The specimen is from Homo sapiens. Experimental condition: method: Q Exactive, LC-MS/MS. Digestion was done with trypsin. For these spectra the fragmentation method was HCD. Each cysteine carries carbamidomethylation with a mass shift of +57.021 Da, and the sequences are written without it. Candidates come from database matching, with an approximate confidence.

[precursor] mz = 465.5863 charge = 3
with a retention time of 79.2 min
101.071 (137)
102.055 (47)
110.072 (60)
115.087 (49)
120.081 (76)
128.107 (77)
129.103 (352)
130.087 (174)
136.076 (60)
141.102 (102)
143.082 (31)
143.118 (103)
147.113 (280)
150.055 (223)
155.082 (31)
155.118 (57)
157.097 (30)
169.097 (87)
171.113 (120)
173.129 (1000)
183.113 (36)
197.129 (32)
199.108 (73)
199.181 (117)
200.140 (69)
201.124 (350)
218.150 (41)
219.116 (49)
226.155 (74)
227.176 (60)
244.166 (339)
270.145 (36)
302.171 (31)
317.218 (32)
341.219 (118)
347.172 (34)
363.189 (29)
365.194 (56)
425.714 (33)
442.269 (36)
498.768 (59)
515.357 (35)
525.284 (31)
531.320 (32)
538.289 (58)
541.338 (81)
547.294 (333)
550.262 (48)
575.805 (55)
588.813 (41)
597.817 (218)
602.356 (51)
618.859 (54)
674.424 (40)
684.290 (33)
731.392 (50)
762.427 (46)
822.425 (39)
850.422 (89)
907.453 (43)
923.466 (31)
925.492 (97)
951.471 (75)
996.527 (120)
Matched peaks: 120.081 Imm-F, 129.103 y1-H2O+, 130.087 y1-NH3+, 136.076 Imm-Y, 141.102 PA-CO internal, 147.113 y1+, 169.097 PA internal, 171.113 TP-CO internal, 173.129 a2+, 183.113 b2-H2O+, 199.108 TP internal, 201.124 b2+, 226.155 y2-H2O+, 244.166 y2+, 270.145 TPA internal, 302.171 b3+, 498.768 y8++, 538.289 y9-H2O++, 547.294 y9++, 588.813 y10-H2O++, 597.817 y10++, 762.427 y6+, 925.492 y7+, 996.527 y8+
ID: TVTPAYNRFTPK - 99%
Monoisotopic mass: 1393.7354 Da; Precursor mass error: +1.2 ppm; Matched intensity: 64%; Bonds covered: 7 of 11; Source protein: Tight junction protein 1 (TJP1, Q07157); Position in protein: 1519-1530